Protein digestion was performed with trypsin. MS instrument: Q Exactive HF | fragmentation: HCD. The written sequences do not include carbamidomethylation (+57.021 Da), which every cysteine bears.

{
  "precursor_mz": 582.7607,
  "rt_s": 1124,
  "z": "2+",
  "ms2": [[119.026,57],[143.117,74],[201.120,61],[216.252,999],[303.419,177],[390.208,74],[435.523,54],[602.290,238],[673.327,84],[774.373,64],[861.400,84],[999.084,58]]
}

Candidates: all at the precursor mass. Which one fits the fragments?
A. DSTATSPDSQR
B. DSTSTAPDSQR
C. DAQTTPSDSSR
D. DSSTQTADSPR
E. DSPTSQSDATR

Choose B, DSTSTAPDSQR.

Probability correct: 99%
Peak annotations: 390.208 y_3 | 602.290 y_5 | 673.327 y_6 | 774.373 y_7 | 861.400 y_8